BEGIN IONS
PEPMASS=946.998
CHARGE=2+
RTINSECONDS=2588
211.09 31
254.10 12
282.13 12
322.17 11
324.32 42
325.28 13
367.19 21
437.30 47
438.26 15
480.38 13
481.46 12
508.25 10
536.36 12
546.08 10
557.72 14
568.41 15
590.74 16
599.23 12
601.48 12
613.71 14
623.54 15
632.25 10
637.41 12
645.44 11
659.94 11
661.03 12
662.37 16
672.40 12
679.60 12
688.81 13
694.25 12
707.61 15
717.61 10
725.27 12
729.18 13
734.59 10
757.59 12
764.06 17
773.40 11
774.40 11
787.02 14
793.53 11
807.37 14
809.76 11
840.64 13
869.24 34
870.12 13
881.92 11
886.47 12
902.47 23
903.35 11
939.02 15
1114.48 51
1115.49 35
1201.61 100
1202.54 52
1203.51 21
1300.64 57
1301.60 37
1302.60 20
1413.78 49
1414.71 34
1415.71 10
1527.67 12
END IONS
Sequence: [+43.0058]-IPLILVSPDEHQGEFR
Confidence: more likely than not, 75%
Ion assignments:
* 254.10 = b2
* 322.17 = y2
* 367.19 = b3
* 480.38 = b4
* 508.25 = y4
* 557.72 = y9++
* 601.48 = y10++
* 707.61 = y12++
* 764.06 = y13++
* 773.40 = y6
* 869.24 = y15++
* 902.47 = y7
* 903.35 = y7 13C
* 1114.48 = y9
* 1115.49 = y9 13C
* 1201.61 = y10
* 1202.54 = y10 13C
* 1300.64 = y11
* 1301.60 = y11 13C
* 1413.78 = y12
* 1414.71 = y12 13C

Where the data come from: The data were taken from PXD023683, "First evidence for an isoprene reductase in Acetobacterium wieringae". Sample details: organism: enrichment culture (Acetobacterium wieringae and Comamonas sp.); material: cells; medium: H2/bicarbonate minimal medium; treatment: isoprene; time: 10 days. The proteins were cleaved with trypsin. Peptides were fragmented with HCD and the spectra were recorded on Orbitrap Fusion Lumos. Fragment m/z values are accurate only to about 0.5.